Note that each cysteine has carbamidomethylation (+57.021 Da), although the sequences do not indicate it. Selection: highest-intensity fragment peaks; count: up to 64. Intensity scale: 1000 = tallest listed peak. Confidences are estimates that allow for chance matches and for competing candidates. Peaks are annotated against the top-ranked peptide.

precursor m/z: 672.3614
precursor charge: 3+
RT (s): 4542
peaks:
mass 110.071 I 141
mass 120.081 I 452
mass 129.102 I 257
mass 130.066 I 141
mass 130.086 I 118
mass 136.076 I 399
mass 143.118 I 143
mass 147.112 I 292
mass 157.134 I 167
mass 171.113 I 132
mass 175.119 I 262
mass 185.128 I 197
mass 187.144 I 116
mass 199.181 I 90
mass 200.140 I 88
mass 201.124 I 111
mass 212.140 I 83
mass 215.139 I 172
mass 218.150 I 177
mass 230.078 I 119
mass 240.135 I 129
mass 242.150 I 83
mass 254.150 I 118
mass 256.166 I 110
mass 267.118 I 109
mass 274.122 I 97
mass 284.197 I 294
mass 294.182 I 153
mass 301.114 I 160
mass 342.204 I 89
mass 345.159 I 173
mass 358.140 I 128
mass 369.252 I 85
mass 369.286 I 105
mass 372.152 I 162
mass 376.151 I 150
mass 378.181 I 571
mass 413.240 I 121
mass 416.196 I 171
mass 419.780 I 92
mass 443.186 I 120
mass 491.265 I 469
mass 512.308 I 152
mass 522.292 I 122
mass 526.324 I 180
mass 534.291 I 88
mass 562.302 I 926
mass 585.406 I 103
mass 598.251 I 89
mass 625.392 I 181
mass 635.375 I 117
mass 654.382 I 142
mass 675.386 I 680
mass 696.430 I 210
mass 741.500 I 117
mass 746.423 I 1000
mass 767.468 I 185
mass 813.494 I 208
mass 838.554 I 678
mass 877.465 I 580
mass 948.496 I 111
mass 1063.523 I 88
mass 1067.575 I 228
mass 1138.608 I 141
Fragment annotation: 147.11: y1 | 218.15: y2 | 378.18: y3 | 491.27: y4 | 562.30: y5 | 675.39: y6 | 746.42: y7 | 877.47: y8 | 948.50: y9 | 1063.52: y10 | 171.11: b2 | 284.20: b3 | 526.32: b5 | 625.39: b6 | 696.43: b7 | 767.47: b8 | 1067.58: b11 | 1138.61: b12 | 129.10: y1-H2O | 130.09: y1-NH3 | 200.14: y2-H2O | 201.12: y2-NH3 | 143.12: a2 | 157.13: int(AI-CO) | 185.13: int(AI) | 230.08: int(ND) | 242.15: int(VAA) | 256.17: int(AIA) | 274.12: int(LC) | 301.11: int(AND) | 342.20: int(LEV) | 345.16: int(ALC) | 369.25: int(AIAL) | 372.15: int(AAND) | 413.24: int(GLLE) | 416.20: int(ALCA)
Peptide call: LGLLEVAAANDAMAIALCAK - very high, 99%
PTMs: only the fixed ones
Chemical formula: C87H151N23O27S2
Measured neutral mass: 2014.062 Da
Order not shown by the fragments: L1-G2, L4-E5, A9-N10

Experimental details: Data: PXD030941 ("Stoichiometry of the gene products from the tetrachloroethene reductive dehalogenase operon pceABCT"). The sample under study is from Dehalobacter restrictus. Proteins were cut into peptides with trypsin. Instrument and fragmentation method: Orbitrap Exploris 480, HCD.